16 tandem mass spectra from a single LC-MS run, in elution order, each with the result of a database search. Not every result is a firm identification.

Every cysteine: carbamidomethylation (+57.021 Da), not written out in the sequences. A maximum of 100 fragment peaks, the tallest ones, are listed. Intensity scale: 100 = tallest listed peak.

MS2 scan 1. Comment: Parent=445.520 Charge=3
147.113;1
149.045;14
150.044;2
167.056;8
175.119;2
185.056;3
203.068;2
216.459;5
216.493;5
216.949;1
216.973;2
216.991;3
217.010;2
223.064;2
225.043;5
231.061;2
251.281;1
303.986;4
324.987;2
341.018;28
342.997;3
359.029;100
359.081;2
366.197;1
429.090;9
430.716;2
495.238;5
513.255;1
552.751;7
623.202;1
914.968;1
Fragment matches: no ion series assigned
Best candidate: unidentified
Measured neutral mass: 1333.538 Da

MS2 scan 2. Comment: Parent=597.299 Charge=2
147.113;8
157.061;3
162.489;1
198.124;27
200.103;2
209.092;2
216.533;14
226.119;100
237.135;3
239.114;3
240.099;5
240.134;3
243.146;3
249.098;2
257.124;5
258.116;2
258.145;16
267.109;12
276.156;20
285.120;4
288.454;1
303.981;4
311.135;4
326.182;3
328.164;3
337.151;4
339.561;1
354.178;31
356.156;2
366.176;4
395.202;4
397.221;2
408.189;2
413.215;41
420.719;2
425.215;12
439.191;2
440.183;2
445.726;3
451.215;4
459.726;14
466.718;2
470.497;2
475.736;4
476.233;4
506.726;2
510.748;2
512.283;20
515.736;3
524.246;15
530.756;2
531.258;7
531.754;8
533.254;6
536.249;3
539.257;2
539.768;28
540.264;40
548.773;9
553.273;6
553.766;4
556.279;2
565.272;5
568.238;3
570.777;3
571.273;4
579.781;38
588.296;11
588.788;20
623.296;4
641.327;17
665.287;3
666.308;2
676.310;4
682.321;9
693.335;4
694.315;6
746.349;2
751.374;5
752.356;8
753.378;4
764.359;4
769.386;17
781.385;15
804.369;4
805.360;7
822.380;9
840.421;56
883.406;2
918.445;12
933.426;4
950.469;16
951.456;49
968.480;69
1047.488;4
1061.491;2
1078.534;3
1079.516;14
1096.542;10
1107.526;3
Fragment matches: no ion series assigned
Best candidate: unidentified
Measured neutral mass: 1192.583 Da

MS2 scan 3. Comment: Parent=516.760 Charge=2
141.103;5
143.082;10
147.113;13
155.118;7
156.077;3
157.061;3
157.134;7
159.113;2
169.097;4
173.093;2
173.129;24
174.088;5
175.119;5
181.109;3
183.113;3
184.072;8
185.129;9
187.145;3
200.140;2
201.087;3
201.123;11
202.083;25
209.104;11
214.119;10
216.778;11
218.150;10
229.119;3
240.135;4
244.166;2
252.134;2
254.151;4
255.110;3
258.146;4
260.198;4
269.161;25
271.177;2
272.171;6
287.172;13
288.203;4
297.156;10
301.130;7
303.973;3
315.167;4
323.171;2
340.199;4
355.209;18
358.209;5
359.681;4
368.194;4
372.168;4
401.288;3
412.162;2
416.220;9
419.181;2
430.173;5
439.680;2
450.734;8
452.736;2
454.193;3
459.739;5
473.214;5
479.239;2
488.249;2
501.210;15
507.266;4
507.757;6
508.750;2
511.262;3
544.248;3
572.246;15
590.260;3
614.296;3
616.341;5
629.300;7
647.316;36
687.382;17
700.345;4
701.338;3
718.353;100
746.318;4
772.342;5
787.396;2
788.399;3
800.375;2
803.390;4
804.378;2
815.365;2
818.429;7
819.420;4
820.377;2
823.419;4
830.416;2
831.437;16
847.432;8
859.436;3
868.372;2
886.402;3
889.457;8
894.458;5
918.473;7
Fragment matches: no ion series assigned
Best candidate: none found
Measured neutral mass: 1031.505 Da

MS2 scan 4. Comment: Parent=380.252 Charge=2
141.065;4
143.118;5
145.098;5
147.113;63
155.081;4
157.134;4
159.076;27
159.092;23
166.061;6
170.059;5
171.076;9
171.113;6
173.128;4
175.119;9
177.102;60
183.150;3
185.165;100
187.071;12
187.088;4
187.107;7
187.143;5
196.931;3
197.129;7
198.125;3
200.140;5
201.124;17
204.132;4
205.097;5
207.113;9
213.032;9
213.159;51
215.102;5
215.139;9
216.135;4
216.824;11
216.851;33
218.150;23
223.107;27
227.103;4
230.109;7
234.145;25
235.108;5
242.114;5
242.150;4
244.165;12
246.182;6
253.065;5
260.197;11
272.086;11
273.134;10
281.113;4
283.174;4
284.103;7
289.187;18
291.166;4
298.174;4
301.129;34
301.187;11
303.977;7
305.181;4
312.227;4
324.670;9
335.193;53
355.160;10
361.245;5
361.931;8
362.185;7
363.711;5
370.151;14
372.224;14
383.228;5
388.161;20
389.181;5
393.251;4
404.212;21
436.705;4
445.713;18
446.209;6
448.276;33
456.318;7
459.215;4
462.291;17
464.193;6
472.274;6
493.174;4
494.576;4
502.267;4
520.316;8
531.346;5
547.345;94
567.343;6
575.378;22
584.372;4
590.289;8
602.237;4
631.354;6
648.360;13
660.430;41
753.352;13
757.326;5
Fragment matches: y1 = 147.113 | y2 = 234.145 | y3 = 335.193 | y4 = 448.276 | y5 = 547.345 | y6 = 660.430 | b2 = 213.159 | b3 = 312.227 | y2-H2O = 216.135 | a2 = 185.165
Best candidate: VLVITSK, probability 0.95
Matched intensity: 36%; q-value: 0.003; Protein: DnaJ heat shock protein family (Hsp40) member A4 (DNAJA4, F1N6Q0); Protein's organism: Bos taurus; Measured neutral mass: 758.489 Da; Order not fixed by the main ion series: none
Likely co-fragmented peptide: SYHYWDAAK (3+), giving y2 = 218.150 | y3 = 289.187 | b3 = 388.161 | y4 = 404.212 | y5 = 590.289 | y6 = 753.352

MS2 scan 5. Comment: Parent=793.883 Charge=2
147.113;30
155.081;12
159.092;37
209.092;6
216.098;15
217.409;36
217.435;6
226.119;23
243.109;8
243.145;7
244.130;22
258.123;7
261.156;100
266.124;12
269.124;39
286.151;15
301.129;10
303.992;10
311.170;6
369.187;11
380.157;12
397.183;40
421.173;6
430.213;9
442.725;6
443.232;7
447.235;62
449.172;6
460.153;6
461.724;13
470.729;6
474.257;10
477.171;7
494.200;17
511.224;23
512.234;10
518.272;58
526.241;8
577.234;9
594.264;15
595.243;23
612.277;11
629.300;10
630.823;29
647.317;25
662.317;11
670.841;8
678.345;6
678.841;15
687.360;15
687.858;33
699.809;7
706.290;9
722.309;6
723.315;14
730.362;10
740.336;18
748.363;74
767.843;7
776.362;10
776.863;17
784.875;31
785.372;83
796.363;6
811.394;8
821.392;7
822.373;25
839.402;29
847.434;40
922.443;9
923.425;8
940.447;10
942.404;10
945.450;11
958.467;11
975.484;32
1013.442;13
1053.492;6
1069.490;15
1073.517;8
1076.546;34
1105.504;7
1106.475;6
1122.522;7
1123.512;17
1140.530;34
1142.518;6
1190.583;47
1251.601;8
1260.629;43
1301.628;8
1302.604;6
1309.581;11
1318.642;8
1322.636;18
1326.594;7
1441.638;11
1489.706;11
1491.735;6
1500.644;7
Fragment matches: no ion series assigned
Best candidate: no reliable match
Measured neutral mass: 1585.751 Da

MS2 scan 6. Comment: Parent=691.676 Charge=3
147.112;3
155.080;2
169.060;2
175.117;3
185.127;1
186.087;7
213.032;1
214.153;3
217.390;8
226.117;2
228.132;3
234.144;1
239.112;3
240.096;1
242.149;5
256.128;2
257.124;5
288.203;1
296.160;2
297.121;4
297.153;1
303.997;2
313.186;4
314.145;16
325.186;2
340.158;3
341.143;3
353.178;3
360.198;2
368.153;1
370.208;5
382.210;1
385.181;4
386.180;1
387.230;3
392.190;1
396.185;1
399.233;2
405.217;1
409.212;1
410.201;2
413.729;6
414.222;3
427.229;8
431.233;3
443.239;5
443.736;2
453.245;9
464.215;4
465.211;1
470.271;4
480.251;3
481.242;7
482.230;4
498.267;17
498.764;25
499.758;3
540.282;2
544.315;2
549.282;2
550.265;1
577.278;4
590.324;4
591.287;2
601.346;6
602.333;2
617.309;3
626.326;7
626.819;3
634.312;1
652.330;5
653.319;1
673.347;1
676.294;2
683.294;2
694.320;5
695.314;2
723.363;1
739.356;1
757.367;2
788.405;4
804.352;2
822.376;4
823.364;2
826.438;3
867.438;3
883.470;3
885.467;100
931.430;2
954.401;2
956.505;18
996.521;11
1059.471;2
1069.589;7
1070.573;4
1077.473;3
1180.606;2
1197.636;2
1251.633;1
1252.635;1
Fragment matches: y1 = 175.117 | y9 = 1077.473 | b2 = 155.080 | b3 = 226.117 | b4 = 297.153 | b10 = 996.521 | b10^2 = 498.764 | y9-H2O = 1059.471
Best candidate: GPAALSEEKLNQETISDDR, probability 0.25
Measured neutral mass: 2072.006 Da
Likely co-fragmented peptide: GQQLAPPTADAVSK (2+), giving y1 = 147.112 | b2 = 186.087 | y2 = 234.144 | b3 = 314.145 | b4 = 427.229 | b5 = 498.267 | y8 = 788.405 | y9 = 885.467 | y12 = 1197.636

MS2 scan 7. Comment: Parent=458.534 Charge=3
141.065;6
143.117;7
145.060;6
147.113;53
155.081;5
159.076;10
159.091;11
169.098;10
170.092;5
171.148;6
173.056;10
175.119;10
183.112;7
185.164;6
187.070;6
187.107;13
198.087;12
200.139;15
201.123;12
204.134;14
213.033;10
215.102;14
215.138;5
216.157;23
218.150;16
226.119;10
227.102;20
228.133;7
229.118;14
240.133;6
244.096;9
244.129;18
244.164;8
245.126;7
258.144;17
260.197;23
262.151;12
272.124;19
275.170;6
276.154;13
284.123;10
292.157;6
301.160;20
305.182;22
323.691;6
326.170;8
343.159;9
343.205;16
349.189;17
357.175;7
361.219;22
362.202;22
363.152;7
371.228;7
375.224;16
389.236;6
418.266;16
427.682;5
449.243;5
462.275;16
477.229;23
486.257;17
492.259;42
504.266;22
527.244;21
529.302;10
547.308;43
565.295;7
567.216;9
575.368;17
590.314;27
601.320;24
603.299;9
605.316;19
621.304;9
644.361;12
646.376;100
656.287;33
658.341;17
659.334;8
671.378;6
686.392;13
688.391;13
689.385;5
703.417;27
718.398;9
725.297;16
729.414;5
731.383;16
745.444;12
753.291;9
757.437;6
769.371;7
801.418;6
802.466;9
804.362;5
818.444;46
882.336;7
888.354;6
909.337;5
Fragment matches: y1 = 175.119 | y2 = 262.151 | y3 = 361.219 | y4 = 492.259 | y5 = 621.304 | b5 = 567.216 | b6 = 753.291 | b7 = 882.336 | y2-NH3 = 245.126 | y3-H2O = 343.205 | y5-H2O = 603.299 | a6 = 725.297 | immonium W = 159.091
Best candidate: ANHEDWEMVSR, probability 0.90
Matched intensity: 13%; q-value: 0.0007; Protein: Starch-binding domain-containing protein 1 (STBD1, E1BAJ4); Protein's organism: Bos taurus; Measured neutral mass: 1372.580 Da; Order not fixed by the main ion series: A1-D5
Likely co-fragmented peptide: DGVVEITGK (2+), giving y1 = 147.113 | b2 = 173.056 | y2 = 204.134 | b3 = 272.124 | y3 = 305.182 | y4 = 418.266 | y5 = 547.308 | y6 = 646.376 | y7 = 745.444 | y8 = 802.466

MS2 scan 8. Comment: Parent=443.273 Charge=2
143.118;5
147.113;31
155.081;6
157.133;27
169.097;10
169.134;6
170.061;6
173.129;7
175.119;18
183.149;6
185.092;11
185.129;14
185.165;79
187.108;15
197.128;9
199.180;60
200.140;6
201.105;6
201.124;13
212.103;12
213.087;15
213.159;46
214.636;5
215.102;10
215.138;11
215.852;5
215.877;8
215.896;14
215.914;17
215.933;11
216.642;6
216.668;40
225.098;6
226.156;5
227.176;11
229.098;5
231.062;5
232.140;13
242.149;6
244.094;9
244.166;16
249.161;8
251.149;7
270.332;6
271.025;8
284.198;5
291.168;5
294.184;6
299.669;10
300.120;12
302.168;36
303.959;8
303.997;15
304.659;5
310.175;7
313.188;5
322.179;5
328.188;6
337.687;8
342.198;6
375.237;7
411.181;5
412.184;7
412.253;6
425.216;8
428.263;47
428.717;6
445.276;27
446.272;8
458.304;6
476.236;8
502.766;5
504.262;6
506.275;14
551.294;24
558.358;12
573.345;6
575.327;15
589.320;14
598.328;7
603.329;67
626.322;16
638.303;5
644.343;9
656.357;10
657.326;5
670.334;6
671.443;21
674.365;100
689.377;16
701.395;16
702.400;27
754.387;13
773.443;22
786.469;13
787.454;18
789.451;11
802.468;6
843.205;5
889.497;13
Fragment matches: y1 = 147.113 | y4 = 445.276 | y5 = 558.358 | y6 = 671.443 | y7 = 786.469 | b2 = 215.102 | b3 = 328.188 | b3-H2O = 310.175 | a2 = 187.108
Best candidate: VDLIAQVK, probability 0.75
Measured neutral mass: 884.531 Da
Likely co-fragmented peptide: IALLEEAK (2+), giving b2 = 185.129 | y4 = 476.236 | y5 = 589.320 | y6 = 702.400 | y7 = 773.443

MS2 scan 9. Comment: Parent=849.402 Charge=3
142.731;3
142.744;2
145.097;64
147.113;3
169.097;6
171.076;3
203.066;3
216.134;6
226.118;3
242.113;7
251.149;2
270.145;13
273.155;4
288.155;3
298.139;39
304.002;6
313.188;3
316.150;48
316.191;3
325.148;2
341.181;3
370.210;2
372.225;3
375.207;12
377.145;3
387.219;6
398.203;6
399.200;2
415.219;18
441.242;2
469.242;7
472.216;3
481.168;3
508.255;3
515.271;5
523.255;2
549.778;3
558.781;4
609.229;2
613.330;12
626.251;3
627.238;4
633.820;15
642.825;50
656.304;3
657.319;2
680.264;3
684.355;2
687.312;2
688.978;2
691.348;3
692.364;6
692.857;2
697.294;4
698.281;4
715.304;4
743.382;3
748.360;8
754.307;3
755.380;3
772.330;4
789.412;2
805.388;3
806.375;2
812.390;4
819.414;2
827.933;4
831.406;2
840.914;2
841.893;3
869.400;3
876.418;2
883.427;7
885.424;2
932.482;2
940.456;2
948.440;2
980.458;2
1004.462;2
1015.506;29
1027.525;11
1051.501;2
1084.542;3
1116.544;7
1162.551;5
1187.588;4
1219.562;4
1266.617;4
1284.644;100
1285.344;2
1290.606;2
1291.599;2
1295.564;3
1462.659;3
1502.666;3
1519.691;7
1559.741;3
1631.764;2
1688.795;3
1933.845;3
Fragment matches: no ion series assigned
Best candidate: not identified
Measured neutral mass: 2545.184 Da

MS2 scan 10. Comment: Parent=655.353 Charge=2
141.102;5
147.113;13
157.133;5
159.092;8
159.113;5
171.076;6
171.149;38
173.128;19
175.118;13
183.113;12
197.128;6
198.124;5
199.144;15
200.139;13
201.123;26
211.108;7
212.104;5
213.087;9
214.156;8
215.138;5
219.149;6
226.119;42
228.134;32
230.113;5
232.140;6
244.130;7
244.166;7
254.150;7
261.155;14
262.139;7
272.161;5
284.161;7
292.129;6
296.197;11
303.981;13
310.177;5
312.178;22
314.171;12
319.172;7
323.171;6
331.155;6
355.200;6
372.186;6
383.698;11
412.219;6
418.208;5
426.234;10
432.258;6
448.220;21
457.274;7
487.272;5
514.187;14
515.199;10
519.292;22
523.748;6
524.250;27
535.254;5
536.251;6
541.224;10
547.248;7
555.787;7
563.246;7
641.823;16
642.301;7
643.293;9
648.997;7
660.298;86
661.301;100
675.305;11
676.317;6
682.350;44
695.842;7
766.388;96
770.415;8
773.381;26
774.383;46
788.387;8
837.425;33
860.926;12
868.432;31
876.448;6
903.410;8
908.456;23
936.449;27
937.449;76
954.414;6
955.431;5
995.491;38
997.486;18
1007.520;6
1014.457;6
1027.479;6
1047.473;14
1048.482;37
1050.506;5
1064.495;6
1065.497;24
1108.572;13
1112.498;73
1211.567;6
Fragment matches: no ion series assigned
Best candidate: no confident match
Measured neutral mass: 1308.691 Da
Some peaks fit a peptide that may have been co-isolated: VVDEWYSLSGR (2+), giving y1 = 175.118 | b2 = 199.144 | y2 = 232.140 | b3 = 314.171 | y3 = 319.172 | y4 = 432.258 | y5 = 519.292 | y6 = 682.350 | y7 = 868.432 | y9 = 1112.498 | y10 = 1211.567

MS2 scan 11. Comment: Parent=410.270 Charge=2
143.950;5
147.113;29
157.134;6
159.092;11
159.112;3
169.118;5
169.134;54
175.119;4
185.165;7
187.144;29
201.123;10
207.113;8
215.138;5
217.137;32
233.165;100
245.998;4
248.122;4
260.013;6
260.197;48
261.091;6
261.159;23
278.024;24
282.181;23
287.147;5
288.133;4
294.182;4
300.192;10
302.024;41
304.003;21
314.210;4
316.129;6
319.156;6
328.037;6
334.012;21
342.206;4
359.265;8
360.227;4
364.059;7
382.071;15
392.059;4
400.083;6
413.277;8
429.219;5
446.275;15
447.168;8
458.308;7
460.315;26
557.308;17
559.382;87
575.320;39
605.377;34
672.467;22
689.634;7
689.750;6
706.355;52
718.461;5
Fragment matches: y1 = 147.113 | y2 = 260.197 | y3 = 359.265 | y4 = 460.315 | y5 = 559.382 | y6 = 672.467 | b2 = 261.159 | b3 = 360.227 | a2 = 233.165 | int VTV-H2O = 282.181 | int VTV = 300.192 | int LVT = 314.210 | int LVTV = 413.277
Best candidate: FLVTVIK, probability 0.95
Matched intensity: 41%; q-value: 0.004; Protein: Exportin-1 (XPO1, E1BE98); Protein's organism: Bos taurus; Measured neutral mass: 818.525 Da; Order not fixed by the main ion series: none

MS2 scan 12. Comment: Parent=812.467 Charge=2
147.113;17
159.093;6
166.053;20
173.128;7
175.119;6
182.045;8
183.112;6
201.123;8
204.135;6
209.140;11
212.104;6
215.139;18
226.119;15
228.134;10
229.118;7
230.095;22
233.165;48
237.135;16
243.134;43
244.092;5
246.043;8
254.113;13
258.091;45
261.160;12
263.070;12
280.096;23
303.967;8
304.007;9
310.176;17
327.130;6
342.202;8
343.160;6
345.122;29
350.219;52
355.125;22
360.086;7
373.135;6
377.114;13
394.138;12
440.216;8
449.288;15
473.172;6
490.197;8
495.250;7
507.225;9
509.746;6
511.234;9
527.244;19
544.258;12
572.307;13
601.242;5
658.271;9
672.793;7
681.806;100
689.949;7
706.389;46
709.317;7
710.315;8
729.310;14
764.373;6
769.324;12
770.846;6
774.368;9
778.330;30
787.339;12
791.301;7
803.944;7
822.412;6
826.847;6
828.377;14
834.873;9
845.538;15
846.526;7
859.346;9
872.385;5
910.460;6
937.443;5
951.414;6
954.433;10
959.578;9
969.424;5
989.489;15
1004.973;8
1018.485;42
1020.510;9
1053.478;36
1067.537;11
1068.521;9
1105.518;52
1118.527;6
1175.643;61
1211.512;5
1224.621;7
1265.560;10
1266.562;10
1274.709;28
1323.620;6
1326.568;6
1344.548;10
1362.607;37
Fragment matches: y1 = 175.119 | y10 = 1175.643 | y11 = 1274.709 | y12^2 = 706.389 | b3 = 350.219 | b4 = 449.288 | p-NH3^2 = 803.944
Best candidate: VLHVSENPFLLTVR, probability 0.90
Matched intensity: 14%; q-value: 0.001; Protein: Leucine-rich repeat-containing protein 47 (LRRC47, A6QR01); Protein's organism: Bos taurus; Measured neutral mass: 1622.919 Da; Order not fixed by the main ion series: V1-L2, S5-V13
Likely co-fragmented peptide: FIPCSPFSDYVYK (2+), giving y1 = 147.113 | b2 = 261.160 | y2 = 310.176 | y4 = 572.307 | y6 = 774.368 | y8 = 1018.485 | y9 = 1105.518 | y10 = 1265.560 | y11 = 1362.607

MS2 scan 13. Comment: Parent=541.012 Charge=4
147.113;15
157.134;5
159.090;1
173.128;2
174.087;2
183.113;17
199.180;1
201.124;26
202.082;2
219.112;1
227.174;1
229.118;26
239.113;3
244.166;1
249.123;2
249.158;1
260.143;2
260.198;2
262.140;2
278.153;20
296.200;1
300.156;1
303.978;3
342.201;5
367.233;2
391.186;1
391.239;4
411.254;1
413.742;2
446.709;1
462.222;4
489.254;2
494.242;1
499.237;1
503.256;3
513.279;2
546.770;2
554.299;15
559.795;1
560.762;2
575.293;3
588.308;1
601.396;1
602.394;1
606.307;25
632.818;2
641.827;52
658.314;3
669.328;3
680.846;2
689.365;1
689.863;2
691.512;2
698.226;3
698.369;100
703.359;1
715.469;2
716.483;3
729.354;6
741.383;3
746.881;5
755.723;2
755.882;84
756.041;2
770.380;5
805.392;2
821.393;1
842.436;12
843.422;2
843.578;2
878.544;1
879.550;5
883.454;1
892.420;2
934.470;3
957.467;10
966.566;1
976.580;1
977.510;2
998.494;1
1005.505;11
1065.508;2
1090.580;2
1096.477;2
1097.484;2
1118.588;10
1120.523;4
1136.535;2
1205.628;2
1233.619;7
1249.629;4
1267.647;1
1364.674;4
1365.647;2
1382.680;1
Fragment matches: no ion series assigned
Best candidate: no peptide assigned
Measured neutral mass: 2160.019 Da

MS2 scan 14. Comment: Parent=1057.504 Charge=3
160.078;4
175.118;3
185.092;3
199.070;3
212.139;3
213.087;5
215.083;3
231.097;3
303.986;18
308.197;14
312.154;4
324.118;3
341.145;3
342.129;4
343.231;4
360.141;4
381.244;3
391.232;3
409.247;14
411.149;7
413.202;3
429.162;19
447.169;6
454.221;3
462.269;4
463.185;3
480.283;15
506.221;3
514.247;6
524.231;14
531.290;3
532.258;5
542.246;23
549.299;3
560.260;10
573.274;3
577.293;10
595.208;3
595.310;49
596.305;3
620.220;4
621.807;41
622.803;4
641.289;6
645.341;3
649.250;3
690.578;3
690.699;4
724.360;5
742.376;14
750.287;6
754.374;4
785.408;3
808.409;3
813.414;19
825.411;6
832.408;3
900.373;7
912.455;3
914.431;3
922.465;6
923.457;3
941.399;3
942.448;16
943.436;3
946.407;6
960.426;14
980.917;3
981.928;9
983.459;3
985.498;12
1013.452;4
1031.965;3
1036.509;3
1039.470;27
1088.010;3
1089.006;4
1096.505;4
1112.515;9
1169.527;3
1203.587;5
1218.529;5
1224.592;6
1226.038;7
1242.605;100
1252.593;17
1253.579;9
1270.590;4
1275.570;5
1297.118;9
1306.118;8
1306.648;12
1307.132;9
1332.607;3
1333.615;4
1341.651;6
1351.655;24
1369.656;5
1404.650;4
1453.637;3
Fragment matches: y3 = 343.231 | y7 = 832.408 | y10^2 = 573.274 | y11 = 1242.605 | y11^2 = 621.807 | y12 = 1341.651 | y25^2 = 1306.118 | b2 = 231.097 | b3 = 360.141 | b4 = 447.169 | b5 = 560.260 | b7 = 754.374 | y11-H2O = 1224.592 | y25-H2O^2 = 1297.118 | b2-H2O = 213.087 | b3-H2O = 342.129 | b4-H2O = 429.162 | b5-H2O = 542.246 | a5 = 532.258 | int IPP = 308.197 | int PPVTMD = 641.289
Best candidate: ETESIPPVTMDLASAEGTVPPTDQEMTPVK, probability 0.90
Matched intensity: 34%; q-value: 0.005; Protein: Microtubule-associated protein 4 (MAP4, P36225); Protein's organism: Bos taurus; Measured neutral mass: 3169.490 Da; Order not fixed by the main ion series: E1-T2, V8-T18, P21-D23, Q24-T27, P28-K30

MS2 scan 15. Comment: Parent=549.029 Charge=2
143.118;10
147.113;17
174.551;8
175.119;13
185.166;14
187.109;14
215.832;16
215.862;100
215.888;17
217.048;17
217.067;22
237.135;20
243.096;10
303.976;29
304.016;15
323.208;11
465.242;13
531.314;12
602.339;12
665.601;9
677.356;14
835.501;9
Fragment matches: no ion series assigned
Best candidate: no confident match
Measured neutral mass: 1096.043 Da

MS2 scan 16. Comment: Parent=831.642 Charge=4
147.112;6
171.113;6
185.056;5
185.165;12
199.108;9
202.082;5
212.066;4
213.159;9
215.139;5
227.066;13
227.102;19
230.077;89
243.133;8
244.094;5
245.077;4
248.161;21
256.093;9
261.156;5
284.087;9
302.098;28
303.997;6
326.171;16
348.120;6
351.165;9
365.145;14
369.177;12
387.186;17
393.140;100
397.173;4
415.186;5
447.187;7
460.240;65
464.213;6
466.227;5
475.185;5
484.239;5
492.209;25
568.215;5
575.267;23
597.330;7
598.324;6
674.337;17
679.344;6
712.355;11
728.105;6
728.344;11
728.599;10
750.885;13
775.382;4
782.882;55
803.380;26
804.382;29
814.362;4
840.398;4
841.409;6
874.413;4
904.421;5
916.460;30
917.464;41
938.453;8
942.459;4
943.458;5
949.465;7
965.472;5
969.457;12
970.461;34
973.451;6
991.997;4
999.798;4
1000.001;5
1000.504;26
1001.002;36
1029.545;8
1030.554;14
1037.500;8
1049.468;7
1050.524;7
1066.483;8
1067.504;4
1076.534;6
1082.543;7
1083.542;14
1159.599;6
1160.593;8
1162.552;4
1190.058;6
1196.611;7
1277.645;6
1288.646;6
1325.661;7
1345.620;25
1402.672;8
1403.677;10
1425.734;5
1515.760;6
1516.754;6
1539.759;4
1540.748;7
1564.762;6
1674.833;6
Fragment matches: y1 = 147.112 | y2 = 261.156 | y6^2 = 387.186 | y8 = 1049.468 | y9 = 1162.552 | y13 = 1564.762 | y13^2 = 782.882 | y14^2 = 840.398 | y16^2 = 973.451 | y17^2 = 1066.483 | y22^3 = 904.421 | y24^3 = 970.461 | b2 = 245.077 | b3 = 302.098 | b4 = 415.186 | y13-CH4SO^2 = 750.885 | b2-H2O = 227.066 | b3-H2O = 284.087 | b4-H2O = 397.173
Best candidate: EDGLPTGYLFVWHEDPPAHLFEHM[+15.9949]DLNK, probability 0.90
Matched intensity: 18%; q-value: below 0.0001; Protein: Peptidyl-prolyl cis-trans isomerase FKBP10 (FKBP10, Q2HJ89); Protein's organism: Bos taurus; Measured neutral mass: 3322.539 Da; Order not fixed by the main ion series: E1-D2, P5-T6, G7-V11, H13-E14, P16-H19, F21-E22, H23-L26
Likely co-fragmented peptide: DNYVPEVSALDQEIIEVDPDTK (3+), giving b2 = 230.077 | y2 = 248.161 | b3 = 393.140 | y4 = 460.240 | b4 = 492.209 | y5 = 575.267 | y6 = 674.337 | y7 = 803.380 | y8 = 916.460 | y9 = 1029.545

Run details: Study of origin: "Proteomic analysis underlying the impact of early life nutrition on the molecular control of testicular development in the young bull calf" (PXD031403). Taxonomy: Bos taurus. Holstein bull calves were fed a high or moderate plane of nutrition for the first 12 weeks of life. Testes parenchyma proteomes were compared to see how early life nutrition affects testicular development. Recorded for this sample: material: testes parenchyma. The proteins were cleaved with trypsin. Fragment spectra were generated by HCD and measured on Q Exactive.